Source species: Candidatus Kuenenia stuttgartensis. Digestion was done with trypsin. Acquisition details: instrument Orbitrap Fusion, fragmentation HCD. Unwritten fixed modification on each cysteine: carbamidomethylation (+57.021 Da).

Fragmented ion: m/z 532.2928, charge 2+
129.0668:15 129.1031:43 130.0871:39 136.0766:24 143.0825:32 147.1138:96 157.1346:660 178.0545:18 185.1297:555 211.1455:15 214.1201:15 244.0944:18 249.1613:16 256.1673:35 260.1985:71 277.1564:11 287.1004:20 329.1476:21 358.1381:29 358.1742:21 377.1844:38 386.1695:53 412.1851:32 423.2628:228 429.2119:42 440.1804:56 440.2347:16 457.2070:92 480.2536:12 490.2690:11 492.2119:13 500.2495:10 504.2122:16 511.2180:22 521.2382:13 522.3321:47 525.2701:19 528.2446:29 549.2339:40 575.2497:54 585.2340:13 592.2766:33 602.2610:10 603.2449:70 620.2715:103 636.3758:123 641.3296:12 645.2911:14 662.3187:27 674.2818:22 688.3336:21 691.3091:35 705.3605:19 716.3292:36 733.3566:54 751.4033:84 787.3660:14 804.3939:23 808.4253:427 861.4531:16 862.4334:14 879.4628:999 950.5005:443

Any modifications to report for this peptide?
No, none to report.

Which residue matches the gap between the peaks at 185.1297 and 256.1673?
The residue mass of alanine (A) is 71.0371, which matches the gap of 71.0376.

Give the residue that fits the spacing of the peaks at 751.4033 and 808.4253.
The residue matching the gap of 57.0220 is glycine (G), residue mass 57.0215.

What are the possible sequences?
LAAGDNVYIK
Assignment confidence: 99%
Alternatives: none

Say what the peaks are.
147.1138 [y(1)], 260.1985 [y(2)], 423.2628 [y(3)], 522.3321 [y(4)], 636.3758 [y(5)], 751.4033 [y(6)], 808.4253 [y(7)], 879.4628 [y(8)], 440.2347 [y(8)²⁺], 950.5005 [y(9)], 185.1297 [b(2)], 256.1673 [b(3)], 641.3296 [b(7)], 804.3939 [b(8)], 129.1031 [y(1)-H2O], 130.0871 [y(1)-NH3], 861.4531 [y(8)-H2O], 862.4334 [y(8)-NH3], 787.3660 [b(8)-NH3], 157.1346 [a(2)], 129.0668 [int(AG)], 143.0825 [int(AA)], 214.1201 [int(NV)], 244.0944 [int(AGD)], 249.1613 [int(YI-CO)], 277.1564 [int(YI)], 287.1004 [int(GDN)], 329.1476 [int(DNV)], 358.1381 [int(AGDN)], 377.1844 [int(NVY)], 386.1695 [int(GDNV)], 490.2690 [int(NVYI)], 492.2119 [int(DNVY)], 136.0766 [Imm-Y]

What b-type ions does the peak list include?
b2, b3, b7 and b8.